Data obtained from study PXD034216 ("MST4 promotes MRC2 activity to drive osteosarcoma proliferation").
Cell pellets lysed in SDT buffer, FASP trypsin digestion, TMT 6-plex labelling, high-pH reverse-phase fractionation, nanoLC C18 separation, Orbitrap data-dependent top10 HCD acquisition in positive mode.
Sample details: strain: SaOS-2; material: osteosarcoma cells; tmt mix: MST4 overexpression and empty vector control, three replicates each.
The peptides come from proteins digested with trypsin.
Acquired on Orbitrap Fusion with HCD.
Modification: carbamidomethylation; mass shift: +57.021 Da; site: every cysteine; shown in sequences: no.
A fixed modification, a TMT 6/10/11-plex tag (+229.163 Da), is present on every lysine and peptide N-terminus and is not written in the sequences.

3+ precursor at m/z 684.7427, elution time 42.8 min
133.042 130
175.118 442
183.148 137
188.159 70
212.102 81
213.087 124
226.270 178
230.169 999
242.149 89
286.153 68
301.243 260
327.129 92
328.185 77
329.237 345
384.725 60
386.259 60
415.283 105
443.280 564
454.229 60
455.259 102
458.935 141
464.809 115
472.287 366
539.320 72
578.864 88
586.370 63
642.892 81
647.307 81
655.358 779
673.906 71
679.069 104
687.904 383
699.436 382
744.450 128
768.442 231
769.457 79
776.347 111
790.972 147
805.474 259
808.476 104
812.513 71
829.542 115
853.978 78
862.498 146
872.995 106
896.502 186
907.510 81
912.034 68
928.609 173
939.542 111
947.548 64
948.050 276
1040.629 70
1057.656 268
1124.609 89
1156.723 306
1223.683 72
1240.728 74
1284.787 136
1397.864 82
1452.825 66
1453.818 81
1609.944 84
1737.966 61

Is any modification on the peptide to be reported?
Negative.

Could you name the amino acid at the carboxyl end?
Arginine, R.

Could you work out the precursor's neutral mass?
With 1.00728 as the proton mass, (m/z − 1.00728) × 3 = 2051.206 Da.

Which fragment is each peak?
- y1, 175.118
- internal NP, 212.102
- internal PD, 213.087
- whole tag, 230.169
- internal LQ, 242.149
- a1, 301.243
- internal NPD, 327.129
- internal VEV, 328.185
- b1, 329.237
- b2, 443.280
- internal PDLQ, 454.229
- y4-NH3, 455.259
- y6^2, 464.809
- y4, 472.287
- y8^2, 578.864
- y9^2, 642.892
- b4, 655.358
- prec-NH3^3, 679.069
- y10^2, 699.436
- b5, 768.442
- b10^2, 790.972
- y12^2, 805.474
- y5-NH3, 812.513
- y5, 829.542
- y13-NH3^2, 853.978
- y13^2, 862.498
- b6, 896.502
- y6, 928.609
- y7-NH3, 1040.629
- y7, 1057.656
- b8, 1124.609
- y8, 1156.723
- b9, 1223.683
- y9, 1284.787
- y10, 1397.864
- y12, 1609.944

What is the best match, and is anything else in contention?
VNPDLQVEVKPSIR [firm]

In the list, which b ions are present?
b1, b2, b4, b5, b6, b8, b9 and b10.

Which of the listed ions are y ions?
y1, y4, y5, y6, y7, y8, y9, y10, y12 and y13.

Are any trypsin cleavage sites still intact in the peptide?
None present.